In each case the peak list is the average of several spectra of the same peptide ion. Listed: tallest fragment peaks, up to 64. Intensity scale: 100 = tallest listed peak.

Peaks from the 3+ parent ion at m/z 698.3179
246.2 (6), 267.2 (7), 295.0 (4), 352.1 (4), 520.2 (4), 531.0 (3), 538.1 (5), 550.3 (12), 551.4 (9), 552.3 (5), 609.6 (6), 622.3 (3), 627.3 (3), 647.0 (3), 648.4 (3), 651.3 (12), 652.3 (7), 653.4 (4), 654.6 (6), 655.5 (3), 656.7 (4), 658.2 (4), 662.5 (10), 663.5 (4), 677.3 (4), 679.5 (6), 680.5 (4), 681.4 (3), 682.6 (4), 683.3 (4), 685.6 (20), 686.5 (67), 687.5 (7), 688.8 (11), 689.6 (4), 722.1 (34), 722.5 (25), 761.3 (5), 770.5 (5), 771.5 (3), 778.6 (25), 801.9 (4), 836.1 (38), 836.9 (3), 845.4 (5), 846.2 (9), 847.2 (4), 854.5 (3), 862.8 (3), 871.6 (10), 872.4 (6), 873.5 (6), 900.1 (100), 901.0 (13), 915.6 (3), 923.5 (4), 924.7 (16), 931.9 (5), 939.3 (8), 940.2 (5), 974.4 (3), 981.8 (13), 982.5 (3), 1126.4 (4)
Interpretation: MYGADLAPVDFQHASEDAR
Estimated confidence: 99%
PTMs: none
Formula: C90H133N25O31S
Calculated mass: 2091.9320 Da
Matched intensity: 57%
Bond coverage: 10 of 18
From protein: Leukocyte elastase inhibitor A (Serpinb1a, Q4G075)
Protein positions: 111-129
Species: Rattus norvegicus
Peak identities:
246.2 6 y2
267.2 7 a2
295.0 4 b2
352.1 4 b3
520.2 4 b5-H2O
531.0 3 y9(2+)
538.1 5 b5
550.3 12 unknown
551.4 9 unknown
552.3 5 unknown
609.6 6 unknown
622.3 3 unknown
627.3 3 unknown
647.0 3 unknown
648.4 3 y6
651.3 12 b6
652.3 7 b6 iso1
653.4 4 unknown
654.6 6 unknown
655.5 3 unknown
656.7 4 unknown
658.2 4 unknown
662.5 10 unknown
663.5 4 unknown
677.3 4 unknown
679.5 6 unknown
680.5 4 unknown
681.4 3 unknown
682.6 4 unknown
683.3 4 unknown
685.6 20 unknown
686.5 67 y12(2+)
687.5 7 unknown
688.8 11 unknown
689.6 4 unknown
722.1 34 y13(2+)
722.5 25 unknown
761.3 5 unknown
770.5 5 unknown
771.5 3 unknown
778.6 25 y14(2+)
801.9 4 unknown
836.1 38 y15(2+)
836.9 3 unknown
845.4 5 unknown
846.2 9 unknown
847.2 4 unknown
854.5 3 unknown
862.8 3 unknown
871.6 10 y16(2+)
872.4 6 unknown
873.5 6 unknown
900.1 100 y17(2+)
901.0 13 unknown
915.6 3 unknown
923.5 4 unknown
924.7 16 b17(2+)
931.9 5 unknown
939.3 8 unknown
940.2 5 unknown
974.4 3 unknown
981.8 13 y18(2+)
982.5 3 unknown
1126.4 4 unknown

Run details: This sample is of Rattus norvegicus origin. Peptide fragmentation: CID. MS2 resolution: low (0.5 m/z tolerance).